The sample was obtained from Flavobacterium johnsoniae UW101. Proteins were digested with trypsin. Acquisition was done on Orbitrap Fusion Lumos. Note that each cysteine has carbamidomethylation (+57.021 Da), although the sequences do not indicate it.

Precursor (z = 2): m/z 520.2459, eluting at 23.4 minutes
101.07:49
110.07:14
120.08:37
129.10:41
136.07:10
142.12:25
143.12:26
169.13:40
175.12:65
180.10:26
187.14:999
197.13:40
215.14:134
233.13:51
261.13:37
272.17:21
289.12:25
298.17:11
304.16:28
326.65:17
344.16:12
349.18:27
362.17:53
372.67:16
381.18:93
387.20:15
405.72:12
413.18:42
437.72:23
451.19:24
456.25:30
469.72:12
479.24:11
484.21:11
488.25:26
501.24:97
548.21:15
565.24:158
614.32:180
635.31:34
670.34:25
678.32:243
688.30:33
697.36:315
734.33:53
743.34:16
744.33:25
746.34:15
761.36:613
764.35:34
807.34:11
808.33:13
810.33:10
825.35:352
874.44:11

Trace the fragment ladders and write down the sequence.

The precursor at m/z 520.2459 with charge 2+ has a neutral mass of 1038.477 Da.

y ladder from the C-terminus, baseline water + proton = 19.018:
y1 175.12: +156.10 = R
y2 304.16: +129.04 = E
y3 451.19: +147.03 = M(+15.99)
y4 565.24: +114.05 = N
y5 678.32: +113.08 = L/I
y6 825.35: +147.03 = M(+15.99)
Subtract the last y ion from the whole peptide (MH+): 214.13 = a gap, perhaps L/I + T

b-ion series, N-terminus onward, starting at 1.007 (a proton):
b2 215.14: +214.13 = a gap, perhaps L/I + T
b3 362.17: +147.03 = M(+15.99)

These steps get as far as <214.13>M[Oxidation]LNM[Oxidation]ER, leaving the gaps open. Any L could be I.

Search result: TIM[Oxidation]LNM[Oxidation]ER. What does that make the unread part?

- TI: calculated 214.132, observed 214.13
Its calculated mass is 1038.484 Da, and the precursor gives 1038.477.

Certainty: good, 95%
Assigned peaks:
y1	175.12
a2	187.14
b2-H2O	197.13
b2	215.14
internal-IM[Oxidation]-CO	233.13
internal-IM[Oxidation]	261.13
b3-CH4SO	298.17
y2	304.16
b3-H2O	344.16
b3	362.17
y6-CH4SO++	381.18
y3-CH4SO	387.20
y6++	413.18
y7-CH4SO++	437.72
y3	451.19
y7++	469.72
p-CH4SO++	488.25
y4-CH4SO	501.24
y4-NH3	548.21
y4	565.24
y5-CH4SO	614.32
y5	678.32
y6-CH4SO	761.36
y6-H2O	807.34
y6-NH3	808.33
y6	825.35
y7-CH4SO	874.44